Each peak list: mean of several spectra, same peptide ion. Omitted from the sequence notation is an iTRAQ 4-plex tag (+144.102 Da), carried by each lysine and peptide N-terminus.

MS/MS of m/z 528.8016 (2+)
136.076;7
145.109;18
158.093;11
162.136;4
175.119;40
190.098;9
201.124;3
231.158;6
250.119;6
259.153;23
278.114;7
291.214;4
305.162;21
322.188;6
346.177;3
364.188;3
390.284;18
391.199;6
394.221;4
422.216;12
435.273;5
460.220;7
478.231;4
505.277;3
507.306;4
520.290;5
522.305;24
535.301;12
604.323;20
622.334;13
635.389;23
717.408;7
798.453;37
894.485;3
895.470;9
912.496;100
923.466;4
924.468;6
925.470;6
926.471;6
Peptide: NYLSIFR (confidence 0.99)
Modified residues: only the fixed ones
Formula: C47[13C]3H77N12[15N]O12
Calculated mass: 1055.5886 Da
Share of listed intensity explained: 61%
Cleavages seen: 6 of 6
Stretches of unproven order: none
Fragment annotation:
175.119 → y1
322.188 → y2
435.273 → y3
522.305 → y4
635.389 → y5
798.453 → y6
259.153 → b1
422.216 → b2
535.301 → b3
622.334 → b4
158.093 → y1-NH3
305.162 → y2-NH3
505.277 → y4-NH3
604.323 → b4-H2O
717.408 → b5-H2O
231.158 → a1
394.221 → a2
507.306 → a3
520.290 → prec-NH3^2
201.124 → int(LS)
346.177 → int(YLS-H2O)
364.188 → int(YLS)
136.076 → imm Y
145.109 → tag ion

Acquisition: The biological source of the sample is Plasmodium falciparum. Frag. method: HCD.